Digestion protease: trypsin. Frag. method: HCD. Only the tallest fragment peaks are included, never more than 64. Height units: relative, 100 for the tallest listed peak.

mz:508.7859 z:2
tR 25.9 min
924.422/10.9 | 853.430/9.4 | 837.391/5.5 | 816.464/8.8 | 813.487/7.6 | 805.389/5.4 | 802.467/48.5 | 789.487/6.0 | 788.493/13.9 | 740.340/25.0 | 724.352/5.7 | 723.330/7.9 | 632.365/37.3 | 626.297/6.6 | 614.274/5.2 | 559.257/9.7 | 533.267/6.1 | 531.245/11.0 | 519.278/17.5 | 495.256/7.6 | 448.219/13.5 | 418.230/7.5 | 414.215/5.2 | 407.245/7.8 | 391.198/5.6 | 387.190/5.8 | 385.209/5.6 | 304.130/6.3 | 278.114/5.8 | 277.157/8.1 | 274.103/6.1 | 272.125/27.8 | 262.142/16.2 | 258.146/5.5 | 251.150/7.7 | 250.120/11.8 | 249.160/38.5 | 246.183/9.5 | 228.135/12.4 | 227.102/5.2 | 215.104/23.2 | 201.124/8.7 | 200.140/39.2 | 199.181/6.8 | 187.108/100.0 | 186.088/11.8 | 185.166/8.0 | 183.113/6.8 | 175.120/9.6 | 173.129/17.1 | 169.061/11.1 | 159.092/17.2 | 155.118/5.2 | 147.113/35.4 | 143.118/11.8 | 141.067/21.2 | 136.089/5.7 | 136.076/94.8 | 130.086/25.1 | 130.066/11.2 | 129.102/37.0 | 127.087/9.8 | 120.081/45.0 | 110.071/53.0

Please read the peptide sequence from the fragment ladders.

At charge 2+, a precursor m/z of 508.7859 gives a neutral mass of 1015.557 Da.

y series | from C-terminus | start H2O + H+ (19.018):
y1 147.113: +128.095 = K
y2 246.183: +99.070 = V
y4 418.230: +172.047 = possibly D + G
y5 519.278: +101.048 = T
y6 632.365: +113.087 = L/I
y8 802.467: +170.102 = possibly A + V, or G + L/I
From the last y ion to the intact peptide (MH+): 214.10 = possibly D + V

b fragments, read from the N-terminus, starting with one proton (1.007):
b2 215.104: +214.097 = possibly D + V
b3 272.125: +57.021 = G
b4 385.209: +113.084 = L/I

So far the sequence reads <214.097>GLLT<172.047>VK, with masses in place of the unread parts. Mass does not tell L from I, so L stands for either.

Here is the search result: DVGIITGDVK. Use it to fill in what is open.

214.097 Da is DV, whose residues add up to 214.095.
172.047 Da is GD, whose residues add up to 172.048.
Total: 1015.555 Da calculated, 1015.557 Da from the precursor.

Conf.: 0.99
Fragment ions: 129.102 = y1-H2O+, 130.086 = y1-NH3+, 147.113 = y1+, 187.108 = a2+, 215.104 = b2+, 246.183 = y2+, 272.125 = b3+, 274.103 = internal-TGD, 385.209 = b4+, 387.190 = internal-ITGD, 418.230 = y4+, 519.278 = y5+, 632.365 = y6+, 802.467 = y8+